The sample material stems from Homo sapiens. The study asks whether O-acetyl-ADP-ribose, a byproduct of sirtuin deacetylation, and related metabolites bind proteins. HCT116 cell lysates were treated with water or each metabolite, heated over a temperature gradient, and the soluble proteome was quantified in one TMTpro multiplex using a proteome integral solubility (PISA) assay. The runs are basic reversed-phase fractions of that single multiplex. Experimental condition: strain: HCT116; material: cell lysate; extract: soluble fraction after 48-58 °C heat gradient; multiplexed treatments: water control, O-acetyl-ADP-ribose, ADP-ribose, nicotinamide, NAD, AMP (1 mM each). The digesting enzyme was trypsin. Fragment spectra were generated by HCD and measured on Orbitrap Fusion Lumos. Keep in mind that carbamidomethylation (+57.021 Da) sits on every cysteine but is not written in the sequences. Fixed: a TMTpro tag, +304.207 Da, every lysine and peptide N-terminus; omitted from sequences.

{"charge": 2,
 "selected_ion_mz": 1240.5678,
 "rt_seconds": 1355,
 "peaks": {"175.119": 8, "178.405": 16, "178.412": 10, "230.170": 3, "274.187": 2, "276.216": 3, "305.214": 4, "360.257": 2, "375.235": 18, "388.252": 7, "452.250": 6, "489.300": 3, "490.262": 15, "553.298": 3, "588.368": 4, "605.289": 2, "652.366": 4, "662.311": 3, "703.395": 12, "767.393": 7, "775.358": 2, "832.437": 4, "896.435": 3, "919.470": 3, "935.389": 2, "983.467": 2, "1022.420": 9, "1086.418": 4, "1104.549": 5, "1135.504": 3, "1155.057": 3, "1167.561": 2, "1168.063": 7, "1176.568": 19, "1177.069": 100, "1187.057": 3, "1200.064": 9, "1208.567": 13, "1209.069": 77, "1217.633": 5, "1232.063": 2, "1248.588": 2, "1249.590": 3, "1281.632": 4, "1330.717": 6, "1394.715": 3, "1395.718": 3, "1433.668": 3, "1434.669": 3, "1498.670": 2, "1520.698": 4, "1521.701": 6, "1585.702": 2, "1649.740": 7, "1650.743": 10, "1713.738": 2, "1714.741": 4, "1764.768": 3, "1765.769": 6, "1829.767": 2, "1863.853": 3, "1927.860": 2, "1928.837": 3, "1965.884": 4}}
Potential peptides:
1) M[Oxidation]TVDESGQLISCSM[Oxidation]DDTVR (firm, 99%)
Formula: C92[13C]7H167N25[15N]2O40S3
Calculated mass: 2479.1201 Da
Precursor error: +0.4 ppm
Protein match: WD repeat-containing protein 1 (WDR1, O75083)
Protein positions: 371-389
Neutral mass: 2479.121 Da
Order taken from the database: G7-L9, S11-M14
Annotation: 175.119 = y1; 274.187 = y2; 375.235 = y3; 490.262 = y4; 605.289 = y5; 1086.418 = y9; 1713.738 = y15; 452.250 = b1; 553.298 = b2; 652.366 = b3; 767.393 = b4; 896.435 = b5; 983.467 = b6; 1281.632 = b9; 1394.715 = b10; 775.358 = y7-CH4SO; 935.389 = y8-CH4SO; 1022.420 = y9-CH4SO; 1135.504 = y10-CH4SO; 1248.588 = y11-CH4SO; 1433.668 = y13-CH4SO; 1520.698 = y14-CH4SO; 1649.740 = y15-CH4SO; 1764.768 = y16-CH4SO; 489.300 = b2-CH4SO; 588.368 = b3-CH4SO; 703.395 = b4-CH4SO; 832.437 = b5-CH4SO; 919.470 = b6-CH4SO; 1104.549 = b8-CH4SO; 1217.633 = b9-CH4SO; 1330.717 = b10-CH4SO; 1208.567 = precursor-CH4SO++; 1232.063 = precursor-NH3++; 305.214 = tag ion; 1249.590 = y11-CH4SO isotope; 1395.718 = b10 isotope; 1434.669 = y13-CH4SO isotope; 1521.701 = y14-CH4SO isotope; 1650.743 = y15-CH4SO isotope; 1714.741 = y15 isotope